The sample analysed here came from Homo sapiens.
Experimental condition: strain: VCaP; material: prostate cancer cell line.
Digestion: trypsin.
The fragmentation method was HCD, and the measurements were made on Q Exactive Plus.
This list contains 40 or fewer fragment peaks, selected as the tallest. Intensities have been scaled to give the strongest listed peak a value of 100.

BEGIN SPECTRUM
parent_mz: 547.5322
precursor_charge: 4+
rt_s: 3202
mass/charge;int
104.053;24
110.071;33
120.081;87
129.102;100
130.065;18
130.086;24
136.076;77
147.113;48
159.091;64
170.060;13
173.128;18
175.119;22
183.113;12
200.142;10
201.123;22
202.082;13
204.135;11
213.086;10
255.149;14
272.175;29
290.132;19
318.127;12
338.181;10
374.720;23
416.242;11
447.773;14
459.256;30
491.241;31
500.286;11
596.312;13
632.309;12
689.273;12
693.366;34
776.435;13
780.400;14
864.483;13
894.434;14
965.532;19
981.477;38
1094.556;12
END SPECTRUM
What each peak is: 147.113 y1 +K, 459.256 y5, 596.312 y6 +H, 693.366 y7 +P, 780.400 y8 +S, 894.434 y9 +N, 981.477 y10 +S, 491.241 y10(2+), 1094.556 y11 +L, 129.102 b2(2+) +KK, 500.286 b4 +QD, 776.435 b6 +LY, 130.086 y1-NH3, 201.123 y2-NH3, 338.181 y7-H2O(2+), 632.309 y12-NH3(2+), 202.082 internal SN, 290.132 internal MW-CO, 318.127 internal MW, 104.053 imm(M), 110.071 imm(H), 136.076 imm(Y), 159.091 imm(W)
Top hit: KKQDLYMWLSNSPHGPSAK
Probability correct: 99%
Mods: none
Formula: C98H151N27O28S
Theoretical neutral mass: 2186.0943 Da
Matched intensity: 67%
Bond coverage: 11 of 18
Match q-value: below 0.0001
From protein: Ribosome biogenesis protein BRX1 homolog (BRIX1, Q8TDN6)
Species: Homo sapiens
Neutral mass: 2186.100 Da